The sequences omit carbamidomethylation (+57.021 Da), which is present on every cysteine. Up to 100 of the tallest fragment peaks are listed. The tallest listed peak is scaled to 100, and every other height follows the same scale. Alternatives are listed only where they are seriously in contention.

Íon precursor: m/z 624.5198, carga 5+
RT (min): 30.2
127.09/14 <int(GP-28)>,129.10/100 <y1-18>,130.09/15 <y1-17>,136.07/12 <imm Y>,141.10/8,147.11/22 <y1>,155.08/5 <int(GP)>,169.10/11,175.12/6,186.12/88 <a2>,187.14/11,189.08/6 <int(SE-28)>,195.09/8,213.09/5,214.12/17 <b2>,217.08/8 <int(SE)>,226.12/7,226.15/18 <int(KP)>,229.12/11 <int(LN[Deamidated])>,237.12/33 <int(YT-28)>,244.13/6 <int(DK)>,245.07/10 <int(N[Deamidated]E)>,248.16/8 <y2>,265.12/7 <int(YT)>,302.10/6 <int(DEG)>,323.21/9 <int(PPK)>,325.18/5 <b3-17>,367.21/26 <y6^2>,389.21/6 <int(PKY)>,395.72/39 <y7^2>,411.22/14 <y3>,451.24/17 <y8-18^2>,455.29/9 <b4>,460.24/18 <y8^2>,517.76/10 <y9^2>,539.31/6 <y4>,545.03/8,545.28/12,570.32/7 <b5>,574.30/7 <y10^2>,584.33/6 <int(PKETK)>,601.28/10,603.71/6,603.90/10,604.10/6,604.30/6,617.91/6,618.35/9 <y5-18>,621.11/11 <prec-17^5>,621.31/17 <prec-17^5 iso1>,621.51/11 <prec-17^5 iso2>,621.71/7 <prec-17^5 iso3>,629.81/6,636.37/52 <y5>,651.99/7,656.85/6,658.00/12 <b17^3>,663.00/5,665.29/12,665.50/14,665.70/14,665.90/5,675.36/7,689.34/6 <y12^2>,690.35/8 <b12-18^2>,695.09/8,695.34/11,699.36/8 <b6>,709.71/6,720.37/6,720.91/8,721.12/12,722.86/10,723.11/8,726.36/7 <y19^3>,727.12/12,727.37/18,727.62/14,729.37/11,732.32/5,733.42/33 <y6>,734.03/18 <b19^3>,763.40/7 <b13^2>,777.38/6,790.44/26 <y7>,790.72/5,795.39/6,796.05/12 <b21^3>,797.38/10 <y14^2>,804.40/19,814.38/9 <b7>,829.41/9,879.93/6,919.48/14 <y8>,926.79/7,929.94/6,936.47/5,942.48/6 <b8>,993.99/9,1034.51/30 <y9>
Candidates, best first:
  NVKLN[Deamidated]EDKPKETKSEETLDEGPPKYTK (95%)
Elemental formula: C135H220N34O50 | Bond coverage: 18 of 26 | From protein: Peptidyl-prolyl cis-trans isomerase FKBP3 (FKBP3, Q00688) | Position in protein: 87-113 | Organism: Homo sapiens | Neutral mass: 3117.563 Da

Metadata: Species of origin: Homo sapiens. Conditions of this sample: clinical group: histologically normal; time: fetal; material: liver; extract: basic reversed-phase peptide fractionation; method: basic reversed-phase fractionation, LTQ Orbitrap Elite; fraction: 04. The proteins underwent trypsin digestion. Precursors were fragmented using HCD.